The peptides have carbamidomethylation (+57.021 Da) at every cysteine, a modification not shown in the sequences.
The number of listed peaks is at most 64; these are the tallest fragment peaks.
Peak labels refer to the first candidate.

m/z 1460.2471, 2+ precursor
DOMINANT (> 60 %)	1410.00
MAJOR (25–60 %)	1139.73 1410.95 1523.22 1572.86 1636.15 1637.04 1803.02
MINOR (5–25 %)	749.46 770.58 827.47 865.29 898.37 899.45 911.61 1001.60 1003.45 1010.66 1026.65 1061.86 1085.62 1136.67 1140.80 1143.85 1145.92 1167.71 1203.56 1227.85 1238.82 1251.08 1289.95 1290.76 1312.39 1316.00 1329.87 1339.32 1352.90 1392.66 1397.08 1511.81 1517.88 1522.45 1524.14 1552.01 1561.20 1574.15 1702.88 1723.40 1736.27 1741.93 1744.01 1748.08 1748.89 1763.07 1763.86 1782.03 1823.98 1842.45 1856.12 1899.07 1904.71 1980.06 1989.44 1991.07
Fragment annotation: y(14) 1410.00, y(15) 1523.22, y(14) iso1 1410.95, y(11) 1139.73, y(16) 1636.15, y(16) iso1 1637.04, y(9) 898.37, y(10) 1026.65, y(11) iso1 1140.80, b(11)-H2O 1167.71, y(23)^2 1203.56, y(7) 770.58, y(8) 827.47, y(15) iso1 1524.14, y(13) 1352.90, y(12) 1238.82, b(17)-H2O 1763.07
Ranked matches:
1. ETGLNPSEIDEVIIGNVLQAGQGQNPAR - strong
Modifications: none
Elemental formula: C123H203N37O45
Precursor mass error: +2.1 ppm
Share of listed intensity explained: 40%
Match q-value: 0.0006
From protein: Probable acetyl-CoA acyltransferase (SAV0354, Q99WM3)
Observed mass: 2918.480 Da

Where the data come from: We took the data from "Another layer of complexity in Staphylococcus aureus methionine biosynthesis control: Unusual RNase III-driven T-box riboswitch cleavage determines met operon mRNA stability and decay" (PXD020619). Species of origin: Staphylococcus aureus subsp. aureus str. Newman. The sample: strain: Newman; material: cells; medium: chemically defined medium without methionine; treatment: methionine addition after methionine deprivation; dose: 10 mM methionine; time: 240 min after methionine addition; method: Orbitrap Elite, label-free. Digestion was done with trypsin. Ion dissociation was performed by CID. Fragment m/z values are accurate only to about 0.5.